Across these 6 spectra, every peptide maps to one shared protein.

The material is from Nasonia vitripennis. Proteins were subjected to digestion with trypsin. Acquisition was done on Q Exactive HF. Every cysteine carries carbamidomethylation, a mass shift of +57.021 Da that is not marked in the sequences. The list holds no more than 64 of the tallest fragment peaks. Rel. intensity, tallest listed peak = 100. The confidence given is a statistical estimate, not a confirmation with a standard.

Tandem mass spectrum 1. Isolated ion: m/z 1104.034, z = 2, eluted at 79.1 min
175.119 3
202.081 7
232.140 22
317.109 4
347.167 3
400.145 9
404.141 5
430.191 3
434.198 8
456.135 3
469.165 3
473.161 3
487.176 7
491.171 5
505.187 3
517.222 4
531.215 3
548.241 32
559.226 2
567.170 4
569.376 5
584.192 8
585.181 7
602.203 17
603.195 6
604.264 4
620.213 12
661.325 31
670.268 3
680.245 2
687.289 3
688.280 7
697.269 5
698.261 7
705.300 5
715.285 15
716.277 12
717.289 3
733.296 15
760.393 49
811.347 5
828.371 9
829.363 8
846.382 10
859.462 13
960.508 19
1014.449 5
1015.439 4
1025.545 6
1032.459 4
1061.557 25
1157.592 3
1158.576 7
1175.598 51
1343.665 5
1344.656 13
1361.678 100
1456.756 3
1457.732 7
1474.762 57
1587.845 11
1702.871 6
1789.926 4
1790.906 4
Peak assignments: y1 +R (175.119), y2 +G (232.140), y3 +D (347.167), y4 +S (434.198), y5 +N (548.241), y6 +I (661.325), y7 +V (760.393), y8 +V (859.462), y9 +T (960.508), y10 +T (1061.557), y11 +N (1175.598), y12 +W (1361.678), y13 +I (1474.762), y14 +I (1587.845), y15 +D (1702.871), b5 (505.187), b6 +D (620.213), b7 +I (733.296), b8 +I (846.382), b9 +W (1032.459), y5-NH3 (531.215), y11-H2O (1157.592), y11-NH3 (1158.576), y12-H2O (1343.665), y12-NH3 (1344.656), y13-H2O (1456.756), y13-NH3 (1457.732), b4-H2O (400.145), b5-H2O (487.176), b6-H2O (602.203), b7-H2O (715.285), b7-NH3 (716.277), b8-H2O (828.371), b8-NH3 (829.363), b9-H2O (1014.449), b9-NH3 (1015.439), a7 (705.300), int(SN) (202.081), int(NSD) (317.109), int(SNSD) (404.141), int(NSDI) (430.191)
Possible sequences:
1. ESSNSDIIWNTTVVINSDGR	near certain

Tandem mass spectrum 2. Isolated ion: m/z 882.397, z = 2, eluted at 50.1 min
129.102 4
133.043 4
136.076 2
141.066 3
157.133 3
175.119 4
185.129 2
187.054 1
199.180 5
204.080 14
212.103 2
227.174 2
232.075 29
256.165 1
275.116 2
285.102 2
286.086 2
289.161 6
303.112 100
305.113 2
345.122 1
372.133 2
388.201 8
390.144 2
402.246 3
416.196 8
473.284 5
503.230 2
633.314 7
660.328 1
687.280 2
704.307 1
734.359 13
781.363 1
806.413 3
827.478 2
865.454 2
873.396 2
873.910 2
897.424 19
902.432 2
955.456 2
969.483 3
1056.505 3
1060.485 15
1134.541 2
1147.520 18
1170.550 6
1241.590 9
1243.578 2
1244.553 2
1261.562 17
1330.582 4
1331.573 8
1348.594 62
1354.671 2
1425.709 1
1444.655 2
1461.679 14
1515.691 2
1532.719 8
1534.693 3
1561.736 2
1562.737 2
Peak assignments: y1 +R (175.119), y2 +N (289.161), y3 +I (402.246), y4 +A (473.284), y5 +C (633.314), y6 +T (734.359), y7 +Y (897.424), y8 +Y (1060.485), y9 +S (1147.520), y10 +N (1261.562), y11 +S (1348.594), y12 +I (1461.679), y13 +A (1532.719), b2 +CA (232.075), b3 +A (303.112), b4 +I (416.196), b5 +S (503.230), b7 +NS (704.307), y11-H2O (1330.582), y11-NH3 (1331.573), y12-NH3 (1444.655), y13-NH3 (1515.691), b3-H2O (285.102), b7-NH3 (687.280), a1 (133.043), a2 (204.080), a3 (275.116), a4 (388.201), p-H2O 2+ (873.396), int(AI-CO) (157.133), int(AI) (185.129), int(AAI) (256.165), immonium Y (136.076)
Possible sequences:
1. CAAISNSYYTCAINR	near certain

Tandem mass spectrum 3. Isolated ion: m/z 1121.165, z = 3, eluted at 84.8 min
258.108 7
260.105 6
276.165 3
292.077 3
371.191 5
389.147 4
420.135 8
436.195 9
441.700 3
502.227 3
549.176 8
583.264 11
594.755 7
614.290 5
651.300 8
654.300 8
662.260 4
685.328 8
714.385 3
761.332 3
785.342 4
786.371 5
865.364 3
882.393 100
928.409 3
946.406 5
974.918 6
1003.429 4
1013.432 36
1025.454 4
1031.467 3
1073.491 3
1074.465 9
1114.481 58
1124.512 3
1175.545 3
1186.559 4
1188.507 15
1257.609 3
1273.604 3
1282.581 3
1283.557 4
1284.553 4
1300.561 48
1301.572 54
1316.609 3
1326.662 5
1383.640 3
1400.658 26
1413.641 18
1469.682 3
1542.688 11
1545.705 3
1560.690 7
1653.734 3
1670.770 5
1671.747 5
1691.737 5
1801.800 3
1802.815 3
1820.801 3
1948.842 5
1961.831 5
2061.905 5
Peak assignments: y2 +TR (276.165), y3 +C (436.195), y4 +F (583.264), y5 +A (654.300), y6 +M (785.342), y7 +P (882.393), y7 2+ (441.700), y8 +M (1013.432), y9 +T (1114.481), y10 +W (1300.561), y11 +L (1413.641), y12 +E (1542.688), y14 +MQ (1801.800), y15 +C (1961.831), b5 (614.290), b6 +A (685.328), b7 +T (786.371), b8 +C (946.406), b9 +G (1003.429), b10 +A (1074.465), b11 +N (1188.507), b11 2+ (594.755), b12 2+ +I (651.300), b13 +V (1400.658), b14 +C (1560.690), b15 +M (1691.737), b17 +QE (1948.842), b17 2+ (974.918), b18 +L (2061.905), b18 2+ (1031.467), y7-NH3 (865.364), b12-NH3 (1284.553), b13-NH3 (1383.640), int(QE) (258.108), int(VC) (260.105), int(CM) (292.077), int(QEL) (371.191), int(MQE) (389.147), int(CMQ) (420.135), int(CMQE) (549.176), y10 13C (1301.572), y14 13C (1802.815)
Possible sequences:
1. YIEHAATCGANIVCMQELWTMPMAFCTR	near certain

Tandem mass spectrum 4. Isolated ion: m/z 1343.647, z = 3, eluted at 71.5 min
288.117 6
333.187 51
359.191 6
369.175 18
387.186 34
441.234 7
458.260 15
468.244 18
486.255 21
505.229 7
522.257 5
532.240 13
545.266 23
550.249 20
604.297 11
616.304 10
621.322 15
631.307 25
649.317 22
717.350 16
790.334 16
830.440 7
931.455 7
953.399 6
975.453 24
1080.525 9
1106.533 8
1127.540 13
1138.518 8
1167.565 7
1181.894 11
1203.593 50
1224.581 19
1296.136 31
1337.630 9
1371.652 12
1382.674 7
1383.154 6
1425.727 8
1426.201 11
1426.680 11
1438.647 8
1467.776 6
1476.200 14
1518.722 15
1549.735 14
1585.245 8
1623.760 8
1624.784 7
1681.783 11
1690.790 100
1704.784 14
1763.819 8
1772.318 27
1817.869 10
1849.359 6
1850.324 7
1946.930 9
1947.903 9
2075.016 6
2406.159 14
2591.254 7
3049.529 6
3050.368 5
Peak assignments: y3 +GTR (333.187), y5 +PD (545.266), y6 +A (616.304), y7 +T (717.350), y8 +I (830.440), y10 +SY (1080.525), y11 +S (1167.565), y12 +G (1224.581), y13 +F (1371.652), y14 +F (1518.722), y16 +GE (1704.784), y18 +EL (1946.930), y19 +K (2075.016), y22 +PPH (2406.159), y22 2+ (1203.593), y24 +GK (2591.254), y24 2+ (1296.136), y28 2+ (1476.200), y29 2+ +F (1549.735), y30 2+ +A (1585.245), y32 2+ +PN (1690.790), y33 2+ +Y (1772.318), b4 (387.186), b5 +V (486.255), b6 +Y (649.317), b9 +PNA (931.455), b14 (1438.647), b16 +GK (1623.760), b18 +PP (1817.869), b21 2+ +HKE (1106.533), y32-H2O 2+ (1681.783), y33-NH3 2+ (1763.819), b4-H2O (369.175), b5-H2O (468.244), b6-H2O (631.307), a4 (359.191), a5 (458.260), a6 (621.322), p-H2O 3+ (1337.630), int(GTE) (288.117)
Possible sequences:
1. VGTEVYPNAFTSGDGKPPHKELGEFFGSSYITAPDGTR	near certain

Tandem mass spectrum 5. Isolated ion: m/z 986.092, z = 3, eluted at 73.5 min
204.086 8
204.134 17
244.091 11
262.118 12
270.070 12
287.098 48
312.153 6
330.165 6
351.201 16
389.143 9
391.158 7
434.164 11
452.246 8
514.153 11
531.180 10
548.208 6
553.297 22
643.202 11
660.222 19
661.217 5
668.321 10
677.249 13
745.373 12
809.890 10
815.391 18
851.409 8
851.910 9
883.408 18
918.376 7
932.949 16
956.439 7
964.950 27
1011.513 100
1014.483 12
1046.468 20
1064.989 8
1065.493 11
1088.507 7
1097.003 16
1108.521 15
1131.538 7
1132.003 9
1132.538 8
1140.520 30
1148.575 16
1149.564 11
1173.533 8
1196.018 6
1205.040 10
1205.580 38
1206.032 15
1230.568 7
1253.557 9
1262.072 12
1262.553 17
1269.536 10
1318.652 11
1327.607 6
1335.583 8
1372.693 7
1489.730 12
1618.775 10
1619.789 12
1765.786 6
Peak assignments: y2 +GK (204.134), y3 +F (351.201), y4 +T (452.246), y5 +T (553.297), y6 +D (668.321), y7 +F (815.391), y9 +PV (1011.513), y10 +H (1148.575), y11 +G (1205.580), y14 +GNL (1489.730), y14 2+ (745.373), y15 +E (1618.775), y15 2+ (809.890), y16 2+ +M[+15.9949] (883.408), y17 2+ +Y (964.950), y18 2+ +Y (1046.468), y19 2+ +T (1097.003), y20 2+ +S (1140.520), y21 2+ +E (1205.040), y22 2+ +N (1262.072), y23 2+ +F (1335.583), b3 +NGD (287.098), b4 +F (434.164), b5 +N (548.208), b6 +E (677.249), y10-NH3 (1131.538), y16-CH4SO 2+ (851.409), y17-CH4SO 2+ (932.949), y17-NH3 2+ (956.439), y19-NH3 2+ (1088.507), y20-CH4SO 2+ (1108.521), y20-NH3 2+ (1132.003), y21-H2O 2+ (1196.018), y22-NH3 2+ (1253.557), b3-NH3 (270.070), b5-NH3 (531.180), b6-NH3 (660.222), int(NE) (244.091), int(FN) (262.118), int(FNE) (391.158), y16-CH4SO 2+ 13C (851.910), y10-NH3 13C (1132.538), y15 13C (1619.789)
Possible sequences:
1. NGDFNESTYYM[+15.9949]EGNLGHPVFDTTFGK	near certain

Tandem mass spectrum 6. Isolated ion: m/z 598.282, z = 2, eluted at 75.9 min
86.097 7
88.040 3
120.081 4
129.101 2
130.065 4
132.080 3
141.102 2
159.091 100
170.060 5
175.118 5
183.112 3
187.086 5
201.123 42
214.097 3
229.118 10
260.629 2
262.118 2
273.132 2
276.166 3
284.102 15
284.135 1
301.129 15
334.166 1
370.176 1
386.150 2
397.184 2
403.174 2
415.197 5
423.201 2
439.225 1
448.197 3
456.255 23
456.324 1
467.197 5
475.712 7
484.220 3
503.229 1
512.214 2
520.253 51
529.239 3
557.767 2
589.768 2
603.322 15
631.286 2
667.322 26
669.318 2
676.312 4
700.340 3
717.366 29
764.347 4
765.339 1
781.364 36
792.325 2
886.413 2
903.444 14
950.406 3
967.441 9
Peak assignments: y1 +R (175.118), y2 +T (276.166), y3 +M[+15.9949] (423.201), y4 +P (520.253), y4 2+ (260.629), y5 +F (667.322), y5 2+ (334.166), y6 +N (781.364), y7 +W (967.441), b2 +DL (229.118), b3 +W (415.197), b4 +N (529.239), b5 +F (676.312), y4-CH4SO (456.255), y4-NH3 (503.229), y5-CH4SO (603.322), y6-CH4SO (717.366), y7-CH4SO (903.444), y7-NH3 2+ (475.712), b3-H2O (397.184), b4-NH3 (512.214), a1 (88.040), a2 (201.123), p-NH3 2+ (589.768), int(NF) (262.118), int(WN-CO) (273.132), int(WN) (301.129), int(WNF) (448.197), immonium L/I (86.097), immonium F (120.081), immonium W (159.091)
Possible sequences:
1. DLWNFPM[+15.9949]TR	near certain

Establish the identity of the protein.
Beta-ureidopropionase (100113520, A0A7M7G525).

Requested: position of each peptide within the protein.
YIEHAATCGANIVCMQELWTMPMAFCTR (97-124), ESSNSDIIWNTTVVINSDGR (164-183), NGDFNESTYYMEGNLGHPVFDTTFGK (196-221), CAAISNSYYTCAINR (268-282), VGTEVYPNAFTSGDGKPPHKELGEFFGSSYITAPDGTR (283-320), DLWNFPMTR (346-354).

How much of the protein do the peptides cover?
Of 378 residues, they cover 136 (36%).